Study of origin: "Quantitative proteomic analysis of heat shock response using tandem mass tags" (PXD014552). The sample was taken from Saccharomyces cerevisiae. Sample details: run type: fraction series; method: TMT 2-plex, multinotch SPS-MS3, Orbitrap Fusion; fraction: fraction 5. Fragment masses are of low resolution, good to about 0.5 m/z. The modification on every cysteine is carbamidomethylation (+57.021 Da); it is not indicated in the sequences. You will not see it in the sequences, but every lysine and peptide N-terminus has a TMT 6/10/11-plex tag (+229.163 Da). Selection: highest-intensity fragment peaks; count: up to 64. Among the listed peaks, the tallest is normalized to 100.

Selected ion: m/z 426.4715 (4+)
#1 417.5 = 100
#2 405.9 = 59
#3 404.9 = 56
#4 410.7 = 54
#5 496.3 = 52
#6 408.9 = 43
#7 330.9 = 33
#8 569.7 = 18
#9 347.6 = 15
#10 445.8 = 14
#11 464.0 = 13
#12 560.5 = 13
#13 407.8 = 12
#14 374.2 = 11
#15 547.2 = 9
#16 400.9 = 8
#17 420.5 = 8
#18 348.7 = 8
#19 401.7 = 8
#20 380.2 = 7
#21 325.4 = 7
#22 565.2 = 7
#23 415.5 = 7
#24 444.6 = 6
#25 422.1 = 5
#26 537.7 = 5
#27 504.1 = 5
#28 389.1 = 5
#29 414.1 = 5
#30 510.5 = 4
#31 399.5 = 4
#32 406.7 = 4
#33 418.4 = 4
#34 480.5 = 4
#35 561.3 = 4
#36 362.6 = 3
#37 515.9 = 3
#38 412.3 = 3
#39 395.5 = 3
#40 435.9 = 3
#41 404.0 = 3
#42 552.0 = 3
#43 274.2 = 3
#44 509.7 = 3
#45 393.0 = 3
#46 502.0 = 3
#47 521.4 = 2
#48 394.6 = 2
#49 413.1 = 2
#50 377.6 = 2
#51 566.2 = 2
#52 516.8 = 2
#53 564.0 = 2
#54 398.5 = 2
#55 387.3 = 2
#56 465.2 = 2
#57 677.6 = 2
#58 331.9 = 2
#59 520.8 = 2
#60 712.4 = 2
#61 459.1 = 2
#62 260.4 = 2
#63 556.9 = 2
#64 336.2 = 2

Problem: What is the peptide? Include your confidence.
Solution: YATM[+15.9949]TGHHVERR
Reliability: very strong, 99%

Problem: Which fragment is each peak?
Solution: [(330.9, "y2+"), (374.2, "y9-H2O+++"), (393.0, "b1+"), (417.5, "y6++"), (445.8, "y7++"), (464.0, "b2+"), (465.2, "b2+ 13C"), (496.3, "y8++"), (547.2, "b3-H2O+"), (565.2, "b3+"), (566.2, "b3+ 13C"), (569.7, "y9++")]

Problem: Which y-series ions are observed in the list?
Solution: y2, y6, y7, y8 and y9.

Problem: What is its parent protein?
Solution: Isoleucine--tRNA ligase, cytoplasmic (ILS1, P09436), residues 70 to 81.

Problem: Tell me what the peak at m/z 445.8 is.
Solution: Assignment for m/z 445.8: y7++, i.e. the last 7 residues (GHHVERR), charge 2+.